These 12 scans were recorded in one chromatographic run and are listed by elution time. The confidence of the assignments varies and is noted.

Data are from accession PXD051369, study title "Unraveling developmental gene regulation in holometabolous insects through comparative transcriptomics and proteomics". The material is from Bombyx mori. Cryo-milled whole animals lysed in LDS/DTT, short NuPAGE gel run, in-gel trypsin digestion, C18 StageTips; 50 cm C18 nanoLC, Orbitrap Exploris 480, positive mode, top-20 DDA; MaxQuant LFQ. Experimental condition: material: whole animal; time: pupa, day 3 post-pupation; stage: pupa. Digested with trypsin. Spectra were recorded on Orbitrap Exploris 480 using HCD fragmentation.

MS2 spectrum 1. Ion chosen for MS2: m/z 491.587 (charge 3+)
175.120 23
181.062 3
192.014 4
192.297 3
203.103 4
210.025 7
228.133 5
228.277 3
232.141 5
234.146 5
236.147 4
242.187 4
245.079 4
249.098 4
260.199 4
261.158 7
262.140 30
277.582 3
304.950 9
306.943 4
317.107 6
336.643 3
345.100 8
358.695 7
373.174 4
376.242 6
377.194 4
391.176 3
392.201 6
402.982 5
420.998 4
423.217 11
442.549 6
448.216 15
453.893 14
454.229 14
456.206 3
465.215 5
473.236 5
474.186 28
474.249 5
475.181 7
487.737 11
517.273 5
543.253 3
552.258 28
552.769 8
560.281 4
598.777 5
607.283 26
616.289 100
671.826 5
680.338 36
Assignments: 175.120 [y1 +R], 560.281 [y4 +EQQ], 358.695 [y5 2+ +R], 423.217 [y6 2+ +E], 487.737 [y7 2+ +E], 552.258 [y8 2+ +E], 616.289 [y9 2+ +Q], 680.338 [y10 2+ +K], 453.893 [y10 3+], 242.187 [b2 +LK], 543.253 [y4-NH3], 607.283 [y9-H2O 2+], 671.826 [y10-NH3 2+], 454.229 [y10 3+ isotope]
Candidate: LKQEEEREQQR, probability 99%
Share of listed intensity explained: 54%
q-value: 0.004
Protein match: Eukaryotic translation initiation factor 5B (A0A8R1WID9)
Residues whose order the peaks leave open: E8-Q10

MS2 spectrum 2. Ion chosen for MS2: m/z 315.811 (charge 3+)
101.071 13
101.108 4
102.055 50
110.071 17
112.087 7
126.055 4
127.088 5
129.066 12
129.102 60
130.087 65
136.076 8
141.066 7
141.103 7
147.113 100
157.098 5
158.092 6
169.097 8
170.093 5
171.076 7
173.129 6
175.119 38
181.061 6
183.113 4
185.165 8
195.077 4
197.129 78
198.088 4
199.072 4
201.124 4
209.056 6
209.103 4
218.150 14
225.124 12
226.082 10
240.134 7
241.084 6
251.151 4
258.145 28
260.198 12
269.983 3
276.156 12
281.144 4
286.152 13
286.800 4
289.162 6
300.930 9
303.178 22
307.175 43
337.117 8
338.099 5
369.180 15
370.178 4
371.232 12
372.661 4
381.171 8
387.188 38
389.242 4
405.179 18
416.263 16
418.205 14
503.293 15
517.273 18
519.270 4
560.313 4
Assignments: no ion series assigned
Candidate: unidentified

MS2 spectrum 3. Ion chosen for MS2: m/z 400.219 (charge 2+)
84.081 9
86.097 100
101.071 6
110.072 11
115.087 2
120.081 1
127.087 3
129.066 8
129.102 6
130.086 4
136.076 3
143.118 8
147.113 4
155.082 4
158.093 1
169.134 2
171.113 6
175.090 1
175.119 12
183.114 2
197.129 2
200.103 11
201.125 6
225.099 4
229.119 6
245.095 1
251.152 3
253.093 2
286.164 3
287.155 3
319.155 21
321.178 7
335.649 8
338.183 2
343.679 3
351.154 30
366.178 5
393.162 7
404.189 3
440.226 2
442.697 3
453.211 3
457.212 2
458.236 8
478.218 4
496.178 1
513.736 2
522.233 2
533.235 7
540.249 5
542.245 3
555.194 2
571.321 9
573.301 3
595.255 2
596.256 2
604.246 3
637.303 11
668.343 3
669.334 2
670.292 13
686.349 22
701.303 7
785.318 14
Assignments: 147.113 [y1 +K], 321.178 [y3 +SS], 458.236 [y4 +H], 571.321 [y5 +L], 286.164 [y5 2+], 686.349 [y6 +D], 343.679 [y6 2+], 229.119 [b2 +ID], 129.102 [y1-H2O], 130.086 [y1-NH3], 440.226 [y4-H2O], 668.343 [y6-H2O], 201.125 [a2], 225.099 [HS internal], 251.152 [LH internal], 338.183 [LHS internal], 366.178 [DLH internal], 453.211 [DLHS internal], 84.081 [Imm-K-NH3], 86.097 [Imm-L/I], 110.072 [Imm-H]
Candidate: IDLHSSK, probability 80%
Another precursor seems to contribute: LGAAVDHENDR, charge 3, m/z 399.53; its peaks: 171.113 [b2], 175.119 [y1], 404.189 [y3], 533.235 [y4], 670.292 [y5], 785.318 [y6]

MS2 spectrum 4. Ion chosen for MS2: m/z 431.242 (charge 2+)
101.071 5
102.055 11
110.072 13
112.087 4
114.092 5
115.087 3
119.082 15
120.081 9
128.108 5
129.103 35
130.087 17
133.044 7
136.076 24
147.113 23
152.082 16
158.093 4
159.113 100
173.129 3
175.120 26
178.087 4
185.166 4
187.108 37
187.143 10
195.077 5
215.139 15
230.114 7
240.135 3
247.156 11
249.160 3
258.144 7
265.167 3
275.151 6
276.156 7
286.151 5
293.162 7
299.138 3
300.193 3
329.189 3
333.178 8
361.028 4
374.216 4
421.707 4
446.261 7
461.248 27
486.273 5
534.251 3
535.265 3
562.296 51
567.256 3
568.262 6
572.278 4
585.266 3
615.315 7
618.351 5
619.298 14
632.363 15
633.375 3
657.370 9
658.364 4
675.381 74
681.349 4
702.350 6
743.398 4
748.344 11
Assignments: 175.120 [y1 +R], 374.216 [y3 +AQ], 461.248 [y4 +S], 562.296 [y5 +T], 675.381 [y6 +L], 187.108 [b2 +SV], 300.193 [b3 +L], 158.093 [y1-NH3], 286.151 [y2-NH3], 657.370 [y6-H2O], 329.189 [y6-H2O 2+], 159.113 [a2], 187.143 [LT-CO internal], 215.139 [LT internal], 101.071 [Imm-Q], 112.087 [Imm-R-NH3]
Candidate: SVLTSAQR, probability 85%
Share of listed intensity explained: 50%
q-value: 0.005
Protein match: Vinculin (A0A8R2M8N6)
Residues whose order the peaks leave open: S1-V2, A6-Q7

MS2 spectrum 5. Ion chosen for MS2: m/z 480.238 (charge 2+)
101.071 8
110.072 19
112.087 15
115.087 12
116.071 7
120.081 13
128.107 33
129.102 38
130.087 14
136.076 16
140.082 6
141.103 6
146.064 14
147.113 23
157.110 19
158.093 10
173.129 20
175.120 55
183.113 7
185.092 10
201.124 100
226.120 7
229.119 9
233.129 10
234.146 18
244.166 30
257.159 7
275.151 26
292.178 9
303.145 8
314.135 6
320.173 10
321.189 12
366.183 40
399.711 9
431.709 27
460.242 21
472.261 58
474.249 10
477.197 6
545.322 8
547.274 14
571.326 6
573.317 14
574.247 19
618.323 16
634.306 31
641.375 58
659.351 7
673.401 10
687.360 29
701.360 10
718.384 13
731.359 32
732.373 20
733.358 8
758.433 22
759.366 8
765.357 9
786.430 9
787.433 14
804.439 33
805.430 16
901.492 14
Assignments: 147.113 [y1 +K], 234.146 [y2 +S], 460.242 [y4 +PE], 547.274 [y5 +S], 634.306 [y6 +S], 731.359 [y7 +P], 366.183 [y7 2+], 229.119 [b2 +DL], 129.102 [y1-H2O], 130.087 [y1-NH3], 201.124 [a2], 314.135 [SPE internal]
Candidate: DLPSSPESK, probability 95%
Share of listed intensity explained: 29%
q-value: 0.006
Residues whose order the peaks leave open: D1-L2, P6-E7

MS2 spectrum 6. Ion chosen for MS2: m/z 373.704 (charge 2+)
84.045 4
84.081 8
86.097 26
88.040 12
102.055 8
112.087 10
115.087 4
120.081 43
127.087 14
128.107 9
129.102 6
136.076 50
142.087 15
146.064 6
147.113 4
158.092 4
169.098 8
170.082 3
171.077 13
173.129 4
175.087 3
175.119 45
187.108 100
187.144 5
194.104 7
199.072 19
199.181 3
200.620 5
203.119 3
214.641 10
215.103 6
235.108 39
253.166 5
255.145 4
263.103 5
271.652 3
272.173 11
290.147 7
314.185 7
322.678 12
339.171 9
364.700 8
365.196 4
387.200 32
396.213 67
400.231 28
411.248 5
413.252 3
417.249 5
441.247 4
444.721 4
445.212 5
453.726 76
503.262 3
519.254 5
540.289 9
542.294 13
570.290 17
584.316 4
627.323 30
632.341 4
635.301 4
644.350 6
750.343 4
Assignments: no ion series assigned
Candidate: not identified

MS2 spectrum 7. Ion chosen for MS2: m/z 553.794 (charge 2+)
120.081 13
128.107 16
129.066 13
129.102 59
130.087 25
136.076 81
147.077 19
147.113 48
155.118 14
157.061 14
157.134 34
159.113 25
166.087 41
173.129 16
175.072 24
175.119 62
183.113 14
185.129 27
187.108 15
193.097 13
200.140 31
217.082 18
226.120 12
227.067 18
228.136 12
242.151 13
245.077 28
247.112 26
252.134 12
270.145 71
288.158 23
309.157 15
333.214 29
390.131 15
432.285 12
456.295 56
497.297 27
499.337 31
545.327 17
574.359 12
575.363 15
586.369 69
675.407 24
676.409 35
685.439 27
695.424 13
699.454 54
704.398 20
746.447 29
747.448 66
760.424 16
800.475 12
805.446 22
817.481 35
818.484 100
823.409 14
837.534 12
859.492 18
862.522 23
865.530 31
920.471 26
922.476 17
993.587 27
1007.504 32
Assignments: 175.119 [y1 +R], 704.398 [y6], 805.446 [y7 +T], 920.471 [y8 +D], 1007.504 [y9 +S], 187.108 [b2 +VS], 159.113 [a2]
Candidate: VSDTSLDITR, probability 70%

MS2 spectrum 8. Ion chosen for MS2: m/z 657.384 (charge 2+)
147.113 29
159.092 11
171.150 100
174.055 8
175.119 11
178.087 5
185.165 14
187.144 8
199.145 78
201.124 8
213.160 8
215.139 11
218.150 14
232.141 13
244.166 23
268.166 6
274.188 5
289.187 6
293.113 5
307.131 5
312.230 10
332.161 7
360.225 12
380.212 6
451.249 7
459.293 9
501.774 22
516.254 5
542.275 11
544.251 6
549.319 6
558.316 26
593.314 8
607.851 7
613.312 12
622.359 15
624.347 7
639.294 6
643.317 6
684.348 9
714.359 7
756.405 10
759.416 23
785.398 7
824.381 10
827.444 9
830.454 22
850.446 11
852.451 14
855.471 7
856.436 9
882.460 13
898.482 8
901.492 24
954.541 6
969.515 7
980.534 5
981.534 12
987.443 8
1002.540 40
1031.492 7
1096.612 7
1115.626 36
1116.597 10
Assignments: no ion series assigned
Candidate: unknown

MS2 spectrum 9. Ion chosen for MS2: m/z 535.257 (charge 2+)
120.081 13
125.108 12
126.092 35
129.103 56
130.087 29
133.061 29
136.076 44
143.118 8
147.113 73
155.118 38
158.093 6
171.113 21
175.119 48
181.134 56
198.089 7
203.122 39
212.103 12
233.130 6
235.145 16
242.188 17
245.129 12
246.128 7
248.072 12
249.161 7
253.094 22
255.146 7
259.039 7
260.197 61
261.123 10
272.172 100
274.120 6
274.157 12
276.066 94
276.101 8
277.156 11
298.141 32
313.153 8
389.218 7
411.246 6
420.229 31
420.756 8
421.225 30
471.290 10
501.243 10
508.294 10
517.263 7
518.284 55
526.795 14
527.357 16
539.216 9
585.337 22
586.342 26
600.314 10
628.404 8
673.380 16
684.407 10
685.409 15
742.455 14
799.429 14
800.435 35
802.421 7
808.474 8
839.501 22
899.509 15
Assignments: no ion series assigned
Candidate: no reliable match

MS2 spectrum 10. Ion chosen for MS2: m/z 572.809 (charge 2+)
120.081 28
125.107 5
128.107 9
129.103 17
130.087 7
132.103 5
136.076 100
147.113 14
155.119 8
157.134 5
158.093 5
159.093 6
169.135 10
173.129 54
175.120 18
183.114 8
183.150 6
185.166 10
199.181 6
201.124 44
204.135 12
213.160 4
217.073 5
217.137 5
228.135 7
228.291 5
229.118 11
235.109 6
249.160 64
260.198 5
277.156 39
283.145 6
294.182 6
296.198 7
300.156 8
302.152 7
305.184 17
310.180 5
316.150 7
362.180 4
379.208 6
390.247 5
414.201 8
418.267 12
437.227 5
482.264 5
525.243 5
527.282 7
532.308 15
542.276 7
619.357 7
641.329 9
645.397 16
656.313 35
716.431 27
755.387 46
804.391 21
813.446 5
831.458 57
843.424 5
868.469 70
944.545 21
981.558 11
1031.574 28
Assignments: 175.120 [y1 +R], 379.208 [y3 +GF], 542.276 [y4 +Y], 656.313 [y5 +N], 755.387 [y6 +V], 868.469 [y7 +L], 981.558 [y8 +L], 277.156 [b2 +YL], 158.093 [y1-NH3], 362.180 [y3-NH3], 525.243 [y4-NH3], 249.160 [a2], 185.166 [LV-CO internal], 213.160 [LV internal], 120.081 [Imm-F], 136.076 [Imm-Y]
Candidate: YLLVNYGFR, probability 99%
Share of listed intensity explained: 44%
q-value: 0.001
Protein match: Monocarboxylate transporter (A0A8R2AQI6)
Residues whose order the peaks leave open: G7-F8

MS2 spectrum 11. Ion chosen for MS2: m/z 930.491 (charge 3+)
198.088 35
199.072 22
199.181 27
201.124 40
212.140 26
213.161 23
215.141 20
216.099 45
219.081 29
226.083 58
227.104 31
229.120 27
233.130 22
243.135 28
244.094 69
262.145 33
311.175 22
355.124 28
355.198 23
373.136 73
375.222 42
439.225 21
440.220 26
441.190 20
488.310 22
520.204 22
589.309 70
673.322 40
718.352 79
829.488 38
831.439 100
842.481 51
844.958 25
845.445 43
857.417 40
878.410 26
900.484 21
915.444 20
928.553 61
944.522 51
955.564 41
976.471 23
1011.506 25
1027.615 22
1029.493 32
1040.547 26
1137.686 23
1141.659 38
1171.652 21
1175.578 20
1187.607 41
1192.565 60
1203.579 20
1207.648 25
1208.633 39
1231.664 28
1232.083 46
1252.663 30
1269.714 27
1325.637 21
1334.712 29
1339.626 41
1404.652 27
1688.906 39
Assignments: 262.145 [y2 +DK], 375.222 [y3 +I], 488.310 [y4 +I], 829.488 [y7 +NNL], 928.553 [y8 +V], 1027.615 [y9 +V], 1141.659 [y10 +N], 1269.714 [y11 +Q], 216.099 [b2 +QS], 198.088 [b2-H2O], 199.072 [b2-NH3], 311.175 [b3-H2O], 440.220 [b4-H2O], 441.190 [b4-NH3], 1029.493 [b19-NH3 2+]
Candidate: QSLEYESQGKGSIIQNVVNNLIIDK, probability 90%
Share of listed intensity explained: 22%
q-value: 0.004
Residues whose order the peaks leave open: Q1-S2, L3-I14, N19-L21, D24-K25

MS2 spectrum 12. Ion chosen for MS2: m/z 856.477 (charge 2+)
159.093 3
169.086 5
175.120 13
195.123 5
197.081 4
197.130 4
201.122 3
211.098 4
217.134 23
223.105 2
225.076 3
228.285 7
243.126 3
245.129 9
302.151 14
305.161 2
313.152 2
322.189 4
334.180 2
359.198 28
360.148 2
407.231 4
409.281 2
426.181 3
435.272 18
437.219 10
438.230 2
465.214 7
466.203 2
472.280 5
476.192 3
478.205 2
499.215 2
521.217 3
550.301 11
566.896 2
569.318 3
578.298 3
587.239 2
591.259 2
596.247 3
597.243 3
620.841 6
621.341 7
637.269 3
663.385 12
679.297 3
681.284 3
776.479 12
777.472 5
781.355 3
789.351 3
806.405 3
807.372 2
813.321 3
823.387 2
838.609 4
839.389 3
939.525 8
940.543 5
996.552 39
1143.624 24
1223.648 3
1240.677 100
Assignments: no ion series assigned
Candidate: unknown